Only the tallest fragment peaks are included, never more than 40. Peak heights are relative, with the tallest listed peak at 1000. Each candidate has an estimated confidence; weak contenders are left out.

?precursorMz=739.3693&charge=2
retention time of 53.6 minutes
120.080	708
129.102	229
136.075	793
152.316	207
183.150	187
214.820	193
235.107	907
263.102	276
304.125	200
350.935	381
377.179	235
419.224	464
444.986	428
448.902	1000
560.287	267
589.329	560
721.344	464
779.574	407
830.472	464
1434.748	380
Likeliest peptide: DFQEQLQGLNTGK (fairly confident)
Modified residues: none
Chemical formula: C63H100N18O23
Calculated monoisotopic mass: 1476.7209 Da
Error: +2.1 ppm
Explained intensity: 41%
From protein: Nucleoporin Nup54 alpha-helical domain-containing protein (GSPATT00035515001, A0C6G9)
Location: 248-260
Species: Paramecium tetraurelia
Precursor neutral mass: 1476.724 Da
Fragment matches:
120.080	708 imm F
129.102	229 y1-H2O
136.075	793 unassigned
152.316	207 unassigned
183.150	187 unassigned
214.820	193 unassigned
235.107	907 a2
263.102	276 b2
304.125	200 unassigned
350.935	381 unassigned
377.179	235 unassigned
419.224	464 y4
444.986	428 unassigned
448.902	1000 unassigned
560.287	267 unassigned
589.329	560 y6
721.344	464 unassigned
779.574	407 unassigned
830.472	464 y8
1434.748	380 unassigned

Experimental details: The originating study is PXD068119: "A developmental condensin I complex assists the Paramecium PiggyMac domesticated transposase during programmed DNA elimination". The sample was taken from Paramecium tetraurelia. The study asks how the Paramecium PiggyMac (Pgm) domesticated transposase and its PgmL partners are targeted during programmed DNA elimination. Proximity labelling proteomes of Pgm and PgmL4a revealed condensin I subunits, and immunoprecipitations of a developmental condensin tested its physical links to the cleavage machinery. The protease here was trypsin. Instrument = timsTOF Pro 2.